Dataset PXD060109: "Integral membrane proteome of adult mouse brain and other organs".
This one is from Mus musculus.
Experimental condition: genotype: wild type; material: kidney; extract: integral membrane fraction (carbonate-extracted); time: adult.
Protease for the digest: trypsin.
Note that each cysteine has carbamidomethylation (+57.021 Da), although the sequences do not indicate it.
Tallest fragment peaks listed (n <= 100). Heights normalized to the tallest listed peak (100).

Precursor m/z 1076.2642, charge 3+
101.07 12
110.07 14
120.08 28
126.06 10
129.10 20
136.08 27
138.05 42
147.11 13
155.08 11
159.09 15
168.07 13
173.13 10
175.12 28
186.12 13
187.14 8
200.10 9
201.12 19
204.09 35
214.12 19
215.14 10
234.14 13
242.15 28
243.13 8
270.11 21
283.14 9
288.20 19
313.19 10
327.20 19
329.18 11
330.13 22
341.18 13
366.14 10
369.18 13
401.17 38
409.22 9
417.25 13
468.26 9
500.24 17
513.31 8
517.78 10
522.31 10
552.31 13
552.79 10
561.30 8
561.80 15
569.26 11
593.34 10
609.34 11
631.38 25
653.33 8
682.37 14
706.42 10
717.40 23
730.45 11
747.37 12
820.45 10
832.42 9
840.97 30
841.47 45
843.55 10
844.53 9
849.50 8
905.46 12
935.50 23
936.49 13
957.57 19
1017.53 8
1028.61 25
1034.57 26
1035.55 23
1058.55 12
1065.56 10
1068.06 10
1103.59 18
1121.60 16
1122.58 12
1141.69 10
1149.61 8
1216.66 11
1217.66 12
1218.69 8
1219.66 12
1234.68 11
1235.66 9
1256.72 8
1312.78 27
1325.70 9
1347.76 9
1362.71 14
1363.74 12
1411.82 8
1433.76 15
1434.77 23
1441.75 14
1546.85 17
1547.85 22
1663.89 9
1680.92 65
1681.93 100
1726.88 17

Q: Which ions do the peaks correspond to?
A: y1 +R 175.12 | y2 +L 288.20 | y3 +E 417.25 | y5 +TL 631.38 | y6 +V 730.45 | y7 +L 843.55 | y8 +N 957.57 | y9 +A 1028.61 | y10 +L 1141.69 | y12 +GN 1312.78 | y13 +V 1411.82 | y16 +PGD 1680.92 | y16 2+ 840.97 | b2 +SL 201.12 | b4 +AH 409.22 | b5 +L 522.31 | b6 +A 593.34 | b7 +L 706.42 | b8 +N 820.45 | b9 +D 935.50 | b9 2+ 468.26 | b10 +V 1034.57 | b10 2+ 517.78 | b11 +S 1121.60 | b11 2+ 561.30 | b12 +L 1234.68 | b13 +Q 1362.71 | b14 +A 1433.76 | b14 2+ 717.40 | b15 +L 1546.85 | y4-NH3 513.31 | y16-NH3 1663.89 | b10-NH3 1017.53 | b11-H2O 1103.59 | b11-NH3 2+ 552.79 | b12-H2O 1216.66 | b12-NH3 1217.66 | b12-NH3 2+ 609.34 | a2 173.13 | int PGD 270.11 | int LQA 313.19 | int NLV 327.20 | int SLQ 329.18 | int PGDV 369.18 | immonium Q 101.07 | immonium H 110.07 | y16 2+ iso1 841.47 | b15 iso1 1547.85 | y16 iso1 1681.93

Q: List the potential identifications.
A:
#1 SLAHLALNDVSLQALPGDVGNLANLVTLELR (near certain, 99%)

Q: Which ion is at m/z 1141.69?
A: mz=1141.69; ion=y10; description=the last 10 residues (LANLVTLELR), charge 1+